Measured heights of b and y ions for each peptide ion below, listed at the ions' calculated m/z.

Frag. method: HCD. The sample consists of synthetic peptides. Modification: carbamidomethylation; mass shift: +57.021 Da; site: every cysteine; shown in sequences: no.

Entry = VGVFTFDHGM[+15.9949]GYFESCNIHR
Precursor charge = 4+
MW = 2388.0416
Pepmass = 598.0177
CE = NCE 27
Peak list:
157.0972 : 229 b2; 175.1190 : 129 y1; 256.1656 : 153 b3; 312.1779 : 89 y2; 350.1714 : 36 y5(2+); 393.6874 : 89 y6(2+); 531.7429 : 64 y8(2+); 539.3049 : 53 y4; 629.2630 : 134 y15(3+); 641.7853 : 44 y10(2+)
662.9456 : 522 y16(3+); 699.3355 : 64 y5; 711.9684 : 1000 y17(3+); 744.9911 : 154 y18(3+); 763.9984 : 505 y19(3+); 786.3676 : 173 y6; 812.3432 : 72 y13(2+); 915.4101 : 123 y7; 943.3909 : 65 y15(2+); 993.9147 : 77 y16(2+)
1062.4785 : 76 y8; 1067.4490 : 118 y17(2+)

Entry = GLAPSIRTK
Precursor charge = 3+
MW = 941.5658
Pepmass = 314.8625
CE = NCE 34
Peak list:
147.1128 : 48 y1; 171.1128 : 154 b2; 242.1499 : 9 b3; 248.1605 : 35 y2; 259.1765 : 4 y4(2+); 302.6925 : 29 y5(2+); 351.2189 : 338 y6(2+); 386.7374 : 7 y7(2+); 404.2616 : 67 y3; 517.3456 : 188 y4
539.3188 : 6 b6; 604.3777 : 1000 y5; 701.4304 : 112 y6

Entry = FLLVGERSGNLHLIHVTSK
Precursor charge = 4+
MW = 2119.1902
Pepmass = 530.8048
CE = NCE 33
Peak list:
147.1128 : 116 y1; 234.1448 : 201 y2; 261.1598 : 396 b2; 286.1635 : 5 y5(2+); 335.1925 : 194 y3; 342.7056 : 5 y6(2+); 374.2438 : 49 b3; 399.2476 : 17 y7(2+); 434.2609 : 108 y4; 467.7771 : 132 y8(2+)
524.3191 : 35 y9(2+); 530.9619 : 90 y14(3+); 549.9691 : 144 y15(3+); 571.3198 : 209 y5; 582.9918 : 295 y16(3+); 593.8326 : 27 b11(2+); 620.6865 : 1000 y17(3+); 653.3673 : 7 y12(2+); 658.3812 : 231 y18(3+); 658.7021 : 208 b18(3+)
659.3763 : 21 b6; 662.3621 : 6 b12(2+); 684.4039 : 253 y6; 731.4178 : 7 y13(2+); 797.4880 : 242 y7; 824.4499 : 219 y15(2+); 873.9841 : 156 y16(2+); 930.5261 : 31 y17(2+); 934.5469 : 59 y8